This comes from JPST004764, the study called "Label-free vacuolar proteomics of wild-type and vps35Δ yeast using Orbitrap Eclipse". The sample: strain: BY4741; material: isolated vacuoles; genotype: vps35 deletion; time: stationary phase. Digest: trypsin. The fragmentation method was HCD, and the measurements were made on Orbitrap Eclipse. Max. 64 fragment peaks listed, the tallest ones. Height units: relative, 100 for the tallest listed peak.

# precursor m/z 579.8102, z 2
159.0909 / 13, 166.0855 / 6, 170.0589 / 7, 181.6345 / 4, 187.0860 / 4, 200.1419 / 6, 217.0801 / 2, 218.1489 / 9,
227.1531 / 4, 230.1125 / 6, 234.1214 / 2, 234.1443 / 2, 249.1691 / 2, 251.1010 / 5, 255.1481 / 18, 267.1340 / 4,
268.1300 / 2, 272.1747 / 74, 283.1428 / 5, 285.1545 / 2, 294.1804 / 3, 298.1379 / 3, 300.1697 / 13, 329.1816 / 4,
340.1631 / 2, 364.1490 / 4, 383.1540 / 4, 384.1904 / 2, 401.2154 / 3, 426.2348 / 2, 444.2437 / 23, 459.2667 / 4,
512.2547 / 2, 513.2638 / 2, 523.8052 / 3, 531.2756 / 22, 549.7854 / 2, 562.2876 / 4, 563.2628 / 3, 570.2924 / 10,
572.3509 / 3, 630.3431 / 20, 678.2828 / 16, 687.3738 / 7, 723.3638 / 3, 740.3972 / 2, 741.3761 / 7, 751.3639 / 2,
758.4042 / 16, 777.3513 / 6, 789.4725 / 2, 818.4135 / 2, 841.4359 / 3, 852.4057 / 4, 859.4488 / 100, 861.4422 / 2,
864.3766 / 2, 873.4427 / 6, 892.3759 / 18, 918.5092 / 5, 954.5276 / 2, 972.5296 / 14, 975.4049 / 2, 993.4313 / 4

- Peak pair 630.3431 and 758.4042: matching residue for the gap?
  The observed gap, 128.0611, agrees with the residue mass of glutamine (Q), 128.0586.

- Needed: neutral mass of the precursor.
  1157.606 Da [(m/z − 1.00728) × 2].

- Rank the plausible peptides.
  #1 WITQVSPEAK | 99%

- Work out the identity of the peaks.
  immonium W 159.0909
y(2) 218.1489
internal TQ 230.1125
a(2) 272.1747
internal PEA 298.1379
b(2) 300.1697
y(3)-H2O 329.1816
b(3) 401.2154
y(4)-H2O 426.2348
y(4) 444.2437
y(5)-H2O 513.2638
y(5) 531.2756
y(6) 630.3431
y(7)-H2O 740.3972
y(7)-NH3 741.3761
y(7) 758.4042
y(8)-H2O 841.4359
y(8) 859.4488
y(9)-H2O 954.5276
y(9) 972.5296
Another precursor seems to contribute: QGVDADINGLR, charge 2, m/z 579.30; its peaks: b(3) 285.1545, y(4) 459.2667, y(5) 572.3509, y(6) 687.3738, y(8) 873.4427